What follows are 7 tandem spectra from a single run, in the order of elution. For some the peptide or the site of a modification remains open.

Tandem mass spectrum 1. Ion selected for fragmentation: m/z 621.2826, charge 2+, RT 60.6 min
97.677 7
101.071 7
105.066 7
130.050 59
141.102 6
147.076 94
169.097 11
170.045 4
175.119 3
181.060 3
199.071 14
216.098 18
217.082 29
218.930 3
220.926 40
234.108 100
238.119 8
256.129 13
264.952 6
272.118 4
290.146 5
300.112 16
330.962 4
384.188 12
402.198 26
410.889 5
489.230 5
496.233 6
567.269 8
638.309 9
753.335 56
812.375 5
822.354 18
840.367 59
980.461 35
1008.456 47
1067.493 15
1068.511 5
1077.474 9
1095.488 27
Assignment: C[+39.9949]RPVAADSPASQ - 75%
Observed mass: 1240.551 Da
What each peak is:
| m/z | ion |
|---|---|
| 101.071 | Imm-Q |
| 130.050 | y1-NH3 |
| 141.102 | internal PA-CO |
| 147.076 | y1 |
| 169.097 | internal PA |
| 216.098 | y2-H2O |
| 217.082 | y2-NH3 |
| 234.108 | y2 |
| 238.119 | internal SPA-H2O |
| 256.129 | internal SPA |
| 272.118 | a2 |
| 300.112 | b2 |
| 384.188 | y4-H2O |
| 402.198 | y4 |
| 489.230 | y5 |
| 496.233 | b4 |
| 567.269 | b5 |
| 638.309 | b6 |
| 753.335 | b7 |
| 812.375 | a8 |
| 822.354 | b8-H2O |
| 840.367 | b8 |
| 980.461 | a10 |
| 1008.456 | b10 |
| 1067.493 | a11 |
| 1077.474 | b11-H2O |
| 1095.488 | b11 |

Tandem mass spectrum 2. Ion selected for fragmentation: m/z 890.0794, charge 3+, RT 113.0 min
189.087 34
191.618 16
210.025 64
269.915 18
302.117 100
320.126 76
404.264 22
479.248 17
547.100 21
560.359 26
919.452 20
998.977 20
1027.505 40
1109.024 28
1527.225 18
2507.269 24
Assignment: TSMMYSELNNGPDYELFDRKTR via the M+1 peak - 90%
Intensity explained: 63%
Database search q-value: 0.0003
Protein match: Uncharacterized protein (LtaPh_3549900, A0A640KU21)
Observed mass: 2667.216 Da (M+1 peak)
What each peak is:
| m/z | ion |
|---|---|
| 189.087 | b2 |
| 302.117 | b3-H2O |
| 320.126 | b3 |
| 404.264 | y3 |
| 560.359 | y4 |
| 919.452 | y15^2+ |
| 1027.505 | y17^2+ |
| 1109.024 | y18^2+ |

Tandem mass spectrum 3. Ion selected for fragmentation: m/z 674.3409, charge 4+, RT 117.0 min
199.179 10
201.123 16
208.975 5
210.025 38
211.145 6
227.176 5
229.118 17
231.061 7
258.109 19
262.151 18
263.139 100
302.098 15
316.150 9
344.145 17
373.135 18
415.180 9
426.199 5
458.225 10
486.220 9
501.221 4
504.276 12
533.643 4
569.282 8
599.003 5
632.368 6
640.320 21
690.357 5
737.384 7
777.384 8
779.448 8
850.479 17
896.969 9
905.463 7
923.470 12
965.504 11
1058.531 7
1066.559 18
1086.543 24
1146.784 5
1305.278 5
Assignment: AADDLLDSTPHEHLLTN[+0.9840]AFKLESR - 90%
Precursor error: +1.8 ppm
Intensity explained: 39%
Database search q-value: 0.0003
Protein match: Uncharacterized protein (LtaPh_1612200, A0A640KCQ4)
Observed mass: 2693.334 Da
What each peak is:
| m/z | ion |
|---|---|
| 258.109 | b3 |
| 262.151 | y2 |
| 302.098 | internal ADD |
| 316.150 | internal LDS |
| 344.145 | internal DDL |
| 373.135 | b4 |
| 415.180 | internal ADDL |
| 458.225 | a5 |
| 486.220 | b5 |
| 501.221 | internal PHEH |
| 504.276 | y4 |
| 632.368 | y5 |
| 779.448 | y6 |
| 850.479 | y7 |
| 896.969 | y15^2+ |
| 965.504 | y8 |
| 1066.559 | y9 |

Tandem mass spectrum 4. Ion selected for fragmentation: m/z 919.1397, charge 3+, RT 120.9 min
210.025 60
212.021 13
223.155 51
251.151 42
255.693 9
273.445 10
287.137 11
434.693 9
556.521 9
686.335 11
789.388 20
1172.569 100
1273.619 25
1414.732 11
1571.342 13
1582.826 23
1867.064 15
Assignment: EQVRQQFLEDPLVPGTQPVSEAMR via the M+1 peak - 60%
Observed mass: 2754.397 Da (M+1 peak)
What each peak is:
| m/z | ion |
|---|---|
| 287.137 | internal GTQ |
| 789.388 | y7 |
| 1172.569 | y11 |
| 1273.619 | b10 |
| 1582.826 | b13 |

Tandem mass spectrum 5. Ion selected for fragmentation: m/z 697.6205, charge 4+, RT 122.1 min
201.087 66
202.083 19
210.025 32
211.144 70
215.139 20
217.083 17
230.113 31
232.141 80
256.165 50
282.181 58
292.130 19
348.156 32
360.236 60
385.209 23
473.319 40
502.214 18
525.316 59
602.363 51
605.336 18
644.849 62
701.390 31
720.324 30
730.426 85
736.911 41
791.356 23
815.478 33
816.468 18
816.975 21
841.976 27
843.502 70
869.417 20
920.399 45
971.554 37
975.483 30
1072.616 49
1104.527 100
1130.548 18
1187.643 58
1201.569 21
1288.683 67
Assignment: AIAEFAKDEEPLALTDTQLQELKGR via the M+1 peak - 99%
Intensity explained: 79%
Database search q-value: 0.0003
Protein match: Chaperone protein DNAJ, putative (LtaPh_0409100, A0A640K813)
Observed mass: 2786.453 Da (M+1 peak)
What each peak is:
| m/z | ion |
|---|---|
| 201.087 | internal AE |
| 211.144 | internal PL |
| 215.139 | internal LT |
| 217.083 | internal TD |
| 230.113 | internal TQ |
| 232.141 | y2 |
| 256.165 | b3 |
| 282.181 | internal PLA |
| 348.156 | internal AEF |
| 360.236 | y3 |
| 385.209 | b4 |
| 473.319 | y4 |
| 502.214 | internal KDEE |
| 602.363 | y5 |
| 644.849 | y11^2+ |
| 701.390 | y12^2+ |
| 730.426 | y6 |
| 736.911 | y13^2+ |
| 841.976 | y15^2+ |
| 843.502 | y7 |
| 971.554 | y8 |
| 975.483 | b9 |
| 1072.616 | y9 |
| 1104.527 | b10 |
| 1187.643 | y10 |
| 1201.569 | b11 |
| 1288.683 | y11 |

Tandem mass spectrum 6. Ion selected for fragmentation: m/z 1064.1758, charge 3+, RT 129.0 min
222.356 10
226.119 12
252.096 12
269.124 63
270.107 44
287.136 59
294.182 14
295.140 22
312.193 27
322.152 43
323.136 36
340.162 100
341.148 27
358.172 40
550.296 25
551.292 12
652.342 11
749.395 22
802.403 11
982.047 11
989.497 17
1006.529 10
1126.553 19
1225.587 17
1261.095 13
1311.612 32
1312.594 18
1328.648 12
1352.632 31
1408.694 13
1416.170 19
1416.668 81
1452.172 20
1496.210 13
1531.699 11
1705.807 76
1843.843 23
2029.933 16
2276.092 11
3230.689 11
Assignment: QASAPITASSFVADHPQQGEC[+57.0215]ASVQAFLDR via the M+2 peak - 35% / QASAPITASSFVADHPQQ[+0.9840]GEC[+57.0215]ASVQAFLDR via the M+1 peak - 15% / QASAPITASSFVADHPQ[+0.9840]QGEC[+57.0215]ASVQAFLDR via the M+1 peak - 10%
The extra dalton could be deamidation or an isotope peak.
Observed mass: 3189.506 Da (M+2 peak)
What each peak is for the leading candidate:
| m/z | ion |
|---|---|
| 226.119 | internal PQ |
| 269.124 | b3-H2O |
| 270.107 | b3-NH3 |
| 287.136 | b3 |
| 294.182 | internal PIT-H2O |
| 312.193 | internal PIT |
| 340.162 | b4-H2O |
| 341.148 | b4-NH3 |
| 358.172 | b4 |
| 550.296 | y4 |
| 551.292 | b6-NH3 |
| 652.342 | b7-NH3 |
| 749.395 | y6 |
| 989.497 | y9-NH3 |
| 1006.529 | y9 |
| 1311.612 | b26-NH3^2+ |
| 1328.648 | b14-H2O |
| 1352.632 | y12 |
| 1416.170 | y26^2+ |
| 1416.668 | y26^2+ iso1 |
| 1705.807 | y15 |

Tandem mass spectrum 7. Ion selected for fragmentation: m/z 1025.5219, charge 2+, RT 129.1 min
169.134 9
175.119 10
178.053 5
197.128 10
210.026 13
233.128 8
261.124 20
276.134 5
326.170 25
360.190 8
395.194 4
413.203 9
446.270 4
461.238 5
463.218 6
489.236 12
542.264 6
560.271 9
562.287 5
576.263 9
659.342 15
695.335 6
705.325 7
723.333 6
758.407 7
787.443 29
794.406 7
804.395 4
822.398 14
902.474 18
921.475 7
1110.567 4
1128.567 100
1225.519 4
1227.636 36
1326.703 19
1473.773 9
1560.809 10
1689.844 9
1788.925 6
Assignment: YPVESFVVPEN[+0.9840]NNISLAR via the M+1 peak - 85%
Intensity explained: 89%
Protein match: G domain-containing protein (LtaPh_3232400, A0A640KQH9)
Observed mass: 2049.029 Da (M+1 peak)
What each peak is:
| m/z | ion |
|---|---|
| 169.134 | internal PV-CO |
| 175.119 | y1 |
| 197.128 | internal PV |
| 233.128 | a2 |
| 261.124 | b2 |
| 326.170 | internal PVE |
| 360.190 | b3 |
| 413.203 | internal PVES |
| 446.270 | y4 |
| 461.238 | a4 |
| 463.218 | internal VESF |
| 489.236 | b4 |
| 560.271 | internal PVESF |
| 576.263 | b5 |
| 659.342 | internal PVESFV |
| 705.325 | b6-H2O |
| 723.333 | b6 |
| 787.443 | y7 |
| 794.406 | a7 |
| 804.395 | b7-H2O |
| 822.398 | b7 |
| 902.474 | y8 |
| 921.475 | b8 |
| 1110.567 | y10-H2O |
| 1128.567 | y10 |
| 1227.636 | y11 |
| 1326.703 | y12 |
| 1473.773 | y13 |
| 1560.809 | y14 |
| 1689.844 | y15 |
| 1788.925 | y16 |

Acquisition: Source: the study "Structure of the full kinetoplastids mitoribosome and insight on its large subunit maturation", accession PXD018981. Species listed for the study: Leishmania tarentolae and Trypanosoma cruzi cruzi. Cryo-EM study of mitoribosomes purified from the kinetoplastid parasites Leishmania tarentolae and Trypanosoma cruzi. Proteomics of the purified mitoribosome samples identifies their protein composition. The two species are analysed separately, without a treatment comparison. Proteins were subjected to digestion with trypsin. The peptide ions were fragmented by HCD; the mass spectrometer was Q Exactive.